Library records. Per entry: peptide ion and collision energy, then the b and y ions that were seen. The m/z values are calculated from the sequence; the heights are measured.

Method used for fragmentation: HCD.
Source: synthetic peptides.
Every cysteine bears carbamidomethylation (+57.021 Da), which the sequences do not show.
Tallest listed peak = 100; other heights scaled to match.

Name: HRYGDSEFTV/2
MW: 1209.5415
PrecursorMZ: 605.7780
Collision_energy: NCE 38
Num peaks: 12
110.071 19 immonium H
118.086 14 y1
219.134 37 y2
294.167 19 b2
315.143 20 b5 2+
358.659 20 b6 2+
423.180 36 b7 2+
496.715 5 b8 2+
629.279 57 b5
716.311 16 b6
845.354 100 b7
992.422 13 b8

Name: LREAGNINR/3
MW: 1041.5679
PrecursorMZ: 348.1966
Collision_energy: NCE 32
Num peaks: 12
175.119 55 y1
200.121 4 b3 2+
270.192 22 b2
289.162 100 y2
399.235 34 b3
402.246 40 y3
465.249 4 y8 2+
470.272 15 b4
516.289 12 y4
527.294 56 b5
573.310 6 y5
641.337 52 b6

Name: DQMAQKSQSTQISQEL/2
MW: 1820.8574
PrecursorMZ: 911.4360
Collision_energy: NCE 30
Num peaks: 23
132.102 16 y1
244.093 100 b2
261.145 17 y2
375.133 39 b3
389.203 14 y3
446.170 26 b4
459.211 22 b8 2+
476.235 20 y4
574.229 15 b5
589.319 6 y5
617.280 12 b11 2+
673.822 12 b12 2+
702.324 6 b6
717.338 7 b13 2+
789.356 16 b7
845.889 9 b15 2+
917.415 21 b8
1004.447 9 b9
1105.494 10 b10
1233.553 18 b11
1248.643 7 y11
1346.637 20 b12
1447.739 6 y13

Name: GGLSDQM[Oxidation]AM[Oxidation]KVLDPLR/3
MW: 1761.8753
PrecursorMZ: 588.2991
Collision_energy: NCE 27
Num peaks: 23
115.050 2 b2
175.119 6 y1
228.134 14 b3
315.166 9 b4
385.256 52 y3
420.769 3 y7 2+
430.193 2 b5
494.286 2 y8 2+
500.283 15 y4
526.231 4 b10 2+
529.805 4 y9 2+
558.252 2 b6
575.765 3 b11 2+
603.323 8 y10 2+
613.367 23 y5
632.307 2 b12 2+
667.352 10 y11 2+
689.821 2 b13 2+
712.435 6 y6
724.865 33 y12 2+
768.381 100 y13 2+
824.923 23 y14 2+
923.360 2 b9

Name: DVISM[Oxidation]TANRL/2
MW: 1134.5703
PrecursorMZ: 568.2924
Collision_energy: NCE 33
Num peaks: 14
132.102 6 y1
215.103 53 b2
288.203 5 y2
328.187 10 b3
361.187 3 y6 2+
402.246 10 y3
404.703 5 y7 2+
415.219 5 b4
461.245 7 y8 2+
473.283 17 y4
574.331 46 y5
721.366 23 y6
808.398 100 y7
921.482 32 y8

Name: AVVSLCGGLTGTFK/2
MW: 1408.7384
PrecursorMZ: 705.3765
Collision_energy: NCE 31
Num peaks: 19
147.113 4 y1
171.113 57 b2
270.181 16 b3
294.181 7 y2
357.213 13 b4
395.229 4 y3
452.250 10 y4
470.731 14 y9 2+
527.273 6 y10 2+
553.298 17 y5
570.790 2 y11 2+
620.324 4 y12 2+
666.382 5 y6
723.404 12 y7
780.425 55 y8
940.456 100 y9
1053.540 31 y10
1140.572 72 y11
1239.640 21 y12

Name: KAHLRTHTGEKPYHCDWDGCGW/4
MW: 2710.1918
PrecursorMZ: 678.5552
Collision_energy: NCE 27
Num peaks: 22
200.139 5 b2
205.097 83 y1
262.119 100 y2
337.198 3 b3
422.149 19 y3
422.749 3 b7 2+
479.171 5 y4
552.962 3 b14 3+
566.305 9 b10 2+
630.352 19 b11 2+
644.648 31 b16 3+
706.674 41 b17 3+
745.017 50 b18 3+
764.024 73 b19 3+
817.367 66 b20 3+
828.940 9 b14 2+
836.375 97 b21 3+
908.955 6 b15 2+
966.468 16 b16 2+
1059.508 6 b17 2+
1117.021 3 b18 2+
1145.532 8 b19 2+

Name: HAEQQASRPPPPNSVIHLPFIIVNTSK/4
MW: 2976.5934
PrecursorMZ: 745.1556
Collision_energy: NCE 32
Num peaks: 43
147.113 14 y1
209.103 26 b2
234.145 7 y2
335.193 5 y3
338.146 4 b3
368.184 2 b10 3+
449.235 14 y4
454.720 14 b8 2+
466.204 4 b4
470.901 2 b13 3+
499.911 12 b14 3+
503.247 7 b9 2+
509.800 12 y9 2+
532.934 2 b15 3+
548.304 16 y5
551.773 5 b10 2+
566.342 4 y10 2+
594.263 4 b5
600.299 6 b11 2+
616.315 74 b17 3+
634.872 5 y11 2+
654.010 19 b18 3+
661.388 16 y6
665.300 4 b6
686.361 5 b19 3+
705.847 11 b13 2+
735.383 11 b20 3+
749.363 37 b14 2+
773.078 7 b21 3+
774.472 11 y7
798.898 65 b15 2+
810.773 4 b22 3+
855.440 100 b16 2+
908.433 13 b8
921.540 8 y8
944.503 3 b26 3+
947.519 8 y26 3+
980.511 10 b18 2+
1018.593 97 y9
1035.591 3 y19 2+
1102.539 3 b10
1131.677 11 y10
1268.736 8 y11